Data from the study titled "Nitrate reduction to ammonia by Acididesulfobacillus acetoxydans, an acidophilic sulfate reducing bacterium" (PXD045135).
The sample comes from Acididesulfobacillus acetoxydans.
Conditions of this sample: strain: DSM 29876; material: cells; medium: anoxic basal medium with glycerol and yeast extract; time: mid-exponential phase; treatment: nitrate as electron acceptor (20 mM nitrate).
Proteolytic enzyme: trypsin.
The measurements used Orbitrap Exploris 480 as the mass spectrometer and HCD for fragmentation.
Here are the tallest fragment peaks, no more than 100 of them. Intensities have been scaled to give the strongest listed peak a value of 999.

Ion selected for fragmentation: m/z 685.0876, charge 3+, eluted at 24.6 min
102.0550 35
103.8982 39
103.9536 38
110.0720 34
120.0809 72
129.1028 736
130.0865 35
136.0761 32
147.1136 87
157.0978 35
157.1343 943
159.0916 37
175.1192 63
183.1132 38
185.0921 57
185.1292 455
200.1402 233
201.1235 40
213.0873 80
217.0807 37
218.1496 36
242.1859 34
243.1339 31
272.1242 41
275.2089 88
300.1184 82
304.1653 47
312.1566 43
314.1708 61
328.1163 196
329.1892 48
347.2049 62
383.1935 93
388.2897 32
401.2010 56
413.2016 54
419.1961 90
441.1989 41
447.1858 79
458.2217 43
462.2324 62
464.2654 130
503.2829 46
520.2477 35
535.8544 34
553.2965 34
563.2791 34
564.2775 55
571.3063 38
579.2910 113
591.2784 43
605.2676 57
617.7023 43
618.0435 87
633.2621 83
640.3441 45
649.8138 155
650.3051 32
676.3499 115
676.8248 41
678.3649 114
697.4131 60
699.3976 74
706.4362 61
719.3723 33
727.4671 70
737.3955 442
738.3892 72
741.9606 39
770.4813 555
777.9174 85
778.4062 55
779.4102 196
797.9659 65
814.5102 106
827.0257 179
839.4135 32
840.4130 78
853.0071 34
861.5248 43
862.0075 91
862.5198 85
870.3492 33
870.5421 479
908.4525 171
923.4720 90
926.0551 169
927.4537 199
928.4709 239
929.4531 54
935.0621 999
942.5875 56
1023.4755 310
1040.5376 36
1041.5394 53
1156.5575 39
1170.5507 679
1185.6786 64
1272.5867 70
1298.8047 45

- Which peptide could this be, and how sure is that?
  {"AIESIGAILDKKSPELLKK": "near certain, 99%"}

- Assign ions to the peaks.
  y1 = 147.11; y2 = 275.21; y3 = 388.29; y6 = 727.47; y7 = 814.51; y8 = 942.59; y9²⁺ = 535.85; y11 = 1298.80; y12²⁺ = 706.44; y13²⁺ = 741.96; y14²⁺ = 770.48; y15²⁺ = 827.03; y16²⁺ = 870.54; y17²⁺ = 935.06; b2 = 185.13; b3 = 314.17; b4 = 401.20; b6 = 571.31; y1-H2O = 129.10; y1-NH3 = 130.09; y16-H2O²⁺ = 861.52; y16-NH3²⁺ = 862.01; y17-H2O²⁺ = 926.06; b4-H2O = 383.19; b6-H2O = 553.30; a2 = 157.13; int(SP-CO) = 157.10; int(SI-H2O) = 183.11; int(SP) = 185.09; int(SI) = 201.12; int(ES) = 217.08; int(LK) = 242.19; int(IE) = 243.13; immonium E = 102.06
Likely interfering peptide: AKFDETVDAAFR (2+), giving y1 = 175.12; b2 = 200.14; b4 = 462.23; y4 = 464.27; y5 = 579.29; b5 = 591.28; y7 = 779.41; y8 = 908.45; y9 = 1023.48; y10 = 1170.55